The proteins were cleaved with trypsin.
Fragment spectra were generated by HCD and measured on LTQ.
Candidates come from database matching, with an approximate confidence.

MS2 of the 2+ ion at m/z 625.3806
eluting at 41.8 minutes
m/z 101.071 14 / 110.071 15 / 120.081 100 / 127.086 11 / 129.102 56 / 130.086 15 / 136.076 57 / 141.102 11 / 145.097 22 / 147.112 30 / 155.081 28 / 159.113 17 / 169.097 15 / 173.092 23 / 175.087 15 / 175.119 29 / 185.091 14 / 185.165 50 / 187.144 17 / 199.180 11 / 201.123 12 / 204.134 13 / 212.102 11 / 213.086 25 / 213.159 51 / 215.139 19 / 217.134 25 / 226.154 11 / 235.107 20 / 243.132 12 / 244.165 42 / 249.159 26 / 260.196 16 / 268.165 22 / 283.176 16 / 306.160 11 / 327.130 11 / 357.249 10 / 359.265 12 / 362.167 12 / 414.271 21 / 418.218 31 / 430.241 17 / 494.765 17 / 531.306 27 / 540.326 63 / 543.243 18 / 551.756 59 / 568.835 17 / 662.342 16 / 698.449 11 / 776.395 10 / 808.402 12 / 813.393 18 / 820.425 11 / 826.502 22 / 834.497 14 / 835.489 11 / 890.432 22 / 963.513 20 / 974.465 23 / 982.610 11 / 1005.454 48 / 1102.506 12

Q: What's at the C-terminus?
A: Lysine, i.e. K.

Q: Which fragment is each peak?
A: 101.071 (Q immonium); 129.102 (y1-H2O); 130.086 (y1-NH3); 147.112 (y1); 226.154 (y2-H2O); 244.165 (y2); 268.165 (b3); 357.249 (y3); 540.326 (y10++); 568.835 (y11++); 698.449 (y6); 826.502 (y7)

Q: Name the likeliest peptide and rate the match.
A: IGPGVQIVELPK (0.99)
Probably mixed in: FPDNNMLGWR, 2+, precursor 625.29. Ions: 175.119 (y1); 418.218 (y3); 531.306 (y4); 662.342 (y5); 890.432 (y7); 1005.454 (y8); 1102.506 (y9)